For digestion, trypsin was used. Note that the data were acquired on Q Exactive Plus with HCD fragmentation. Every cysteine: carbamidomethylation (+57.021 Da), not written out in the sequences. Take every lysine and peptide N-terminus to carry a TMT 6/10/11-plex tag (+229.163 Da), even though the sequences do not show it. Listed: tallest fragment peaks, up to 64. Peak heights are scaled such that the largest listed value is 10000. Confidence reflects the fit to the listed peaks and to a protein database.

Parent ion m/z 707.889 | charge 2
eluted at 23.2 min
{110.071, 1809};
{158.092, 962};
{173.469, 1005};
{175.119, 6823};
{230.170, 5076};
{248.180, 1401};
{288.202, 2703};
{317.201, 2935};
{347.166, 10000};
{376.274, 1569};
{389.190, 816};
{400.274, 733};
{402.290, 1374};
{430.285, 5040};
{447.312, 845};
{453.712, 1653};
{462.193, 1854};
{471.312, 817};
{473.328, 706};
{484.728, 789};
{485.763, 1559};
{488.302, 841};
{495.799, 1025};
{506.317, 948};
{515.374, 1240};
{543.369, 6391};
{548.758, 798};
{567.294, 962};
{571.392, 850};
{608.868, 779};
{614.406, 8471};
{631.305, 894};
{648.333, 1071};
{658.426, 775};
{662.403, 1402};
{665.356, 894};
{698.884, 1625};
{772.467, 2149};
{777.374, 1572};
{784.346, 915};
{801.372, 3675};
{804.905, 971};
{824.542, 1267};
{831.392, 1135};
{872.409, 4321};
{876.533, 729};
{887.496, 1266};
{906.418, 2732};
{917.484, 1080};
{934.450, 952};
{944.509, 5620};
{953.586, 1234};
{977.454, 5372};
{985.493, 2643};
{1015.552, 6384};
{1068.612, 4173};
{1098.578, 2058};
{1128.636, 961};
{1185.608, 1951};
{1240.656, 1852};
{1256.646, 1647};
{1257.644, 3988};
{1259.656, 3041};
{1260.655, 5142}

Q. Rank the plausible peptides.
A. SLIAPLEDGDR, confident

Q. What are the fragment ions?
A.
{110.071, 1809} n/a;
{158.092, 962} y1-NH3;
{173.469, 1005} n/a;
{175.119, 6823} y1;
{230.170, 5076} tag ion;
{248.180, 1401} n/a;
{288.202, 2703} n/a;
{317.201, 2935} b1;
{347.166, 10000} y3;
{376.274, 1569} n/a;
{389.190, 816} n/a;
{400.274, 733} n/a;
{402.290, 1374} a2;
{430.285, 5040} b2;
{447.312, 845} n/a;
{453.712, 1653} n/a;
{462.193, 1854} y4;
{471.312, 817} n/a;
{473.328, 706} n/a;
{484.728, 789} n/a;
{485.763, 1559} n/a;
{488.302, 841} n/a;
{495.799, 1025} n/a;
{506.317, 948} n/a;
{515.374, 1240} a3;
{543.369, 6391} b3;
{548.758, 798} n/a;
{567.294, 962} n/a;
{571.392, 850} n/a;
{608.868, 779} n/a;
{614.406, 8471} b4;
{631.305, 894} n/a;
{648.333, 1071} n/a;
{658.426, 775} n/a;
{662.403, 1402} n/a;
{665.356, 894} n/a;
{698.884, 1625} precursor-H2O 2+;
{772.467, 2149} n/a;
{777.374, 1572} n/a;
{784.346, 915} y7-NH3;
{801.372, 3675} y7;
{804.905, 971} n/a;
{824.542, 1267} b6;
{831.392, 1135} n/a;
{872.409, 4321} y8;
{876.533, 729} n/a;
{887.496, 1266} n/a;
{906.418, 2732} n/a;
{917.484, 1080} n/a;
{934.450, 952} n/a;
{944.509, 5620} n/a;
{953.586, 1234} b7;
{977.454, 5372} n/a;
{985.493, 2643} y9;
{1015.552, 6384} n/a;
{1068.612, 4173} b8;
{1098.578, 2058} y10;
{1128.636, 961} n/a;
{1185.608, 1951} n/a;
{1240.656, 1852} b10;
{1256.646, 1647} n/a;
{1257.644, 3988} n/a;
{1259.656, 3041} n/a;
{1260.655, 5142} n/a

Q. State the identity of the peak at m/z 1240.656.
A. The m/z 1240.656 peak is b10, meaning the first 10 residues (SLIAPLEDGD), charge 1+.

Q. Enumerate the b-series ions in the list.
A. b1, b2, b3, b4, b6, b7, b8 and b10.